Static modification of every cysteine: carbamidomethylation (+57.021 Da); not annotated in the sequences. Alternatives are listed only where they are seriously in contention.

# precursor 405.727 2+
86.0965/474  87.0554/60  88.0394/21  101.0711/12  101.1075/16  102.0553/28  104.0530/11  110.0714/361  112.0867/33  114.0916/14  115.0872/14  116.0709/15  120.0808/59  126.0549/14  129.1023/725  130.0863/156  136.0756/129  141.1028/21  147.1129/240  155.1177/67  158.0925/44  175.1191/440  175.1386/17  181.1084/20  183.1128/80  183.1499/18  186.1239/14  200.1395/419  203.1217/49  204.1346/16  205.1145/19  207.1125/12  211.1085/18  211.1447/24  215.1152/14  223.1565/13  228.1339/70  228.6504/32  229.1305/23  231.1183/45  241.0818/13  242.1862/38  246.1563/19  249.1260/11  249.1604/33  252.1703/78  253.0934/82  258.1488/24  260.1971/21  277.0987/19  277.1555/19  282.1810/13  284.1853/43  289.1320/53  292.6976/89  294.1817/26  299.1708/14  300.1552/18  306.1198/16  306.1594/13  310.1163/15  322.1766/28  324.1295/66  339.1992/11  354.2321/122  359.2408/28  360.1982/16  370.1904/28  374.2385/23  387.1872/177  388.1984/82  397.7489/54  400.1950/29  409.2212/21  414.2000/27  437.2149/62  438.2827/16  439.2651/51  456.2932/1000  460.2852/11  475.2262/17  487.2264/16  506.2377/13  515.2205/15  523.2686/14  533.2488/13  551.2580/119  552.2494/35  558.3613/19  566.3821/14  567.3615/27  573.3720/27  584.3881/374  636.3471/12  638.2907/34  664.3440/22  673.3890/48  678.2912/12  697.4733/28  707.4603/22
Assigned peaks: 147.1129 y1 +K; 260.1971 y2 +I; 374.2385 y3 +N; 558.3613 y5 +AI; 673.3890 y6 +D; 253.0934 b2 +HD; 324.1295 b3 +A; 437.2149 b4 +I; 551.2580 b5 +N; 664.3440 b6 +I; 129.1023 y1-H2O; 130.0863 y1-NH3; 242.1862 y2-H2O; 306.1198 b3-H2O; 533.2488 b5-H2O; 409.2212 a4; 636.3471 a6; 299.1708 internal-AIN; 300.1552 internal-DAI; 414.2000 internal-DAIN; 86.0965 imm(L/I); 87.0554 imm(N); 88.0394 imm(D); 101.1075 imm(K); 110.0714 imm(H)
Assignment: HDAINIK (near certain)
Modifications: none
Formula: C35H59N11O11
Theoretical neutral mass: 809.4396 Da
Intensity explained: 37%
Bond coverage: 6 of 6
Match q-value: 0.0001
Residues whose order the peaks leave open: none
Further peaks fit a co-eluting peptide: NLKPLAR [z=2] - 175.1191 y1; 228.1339 b2; 246.1563 y2; 359.2408 y3; 456.2932 y4; 584.3881 y5; 697.4733 y6

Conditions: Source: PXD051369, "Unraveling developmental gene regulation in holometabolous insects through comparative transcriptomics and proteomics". The origin of the sample is Bombyx mori. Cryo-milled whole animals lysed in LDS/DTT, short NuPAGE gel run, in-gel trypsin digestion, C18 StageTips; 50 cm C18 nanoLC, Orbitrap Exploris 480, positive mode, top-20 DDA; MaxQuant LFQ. Recorded for this sample: material: whole animal; time: egg, freshly laid (white); stage: egg. The proteins underwent trypsin digestion. Instrument = Orbitrap Exploris 480; fragmentation = HCD.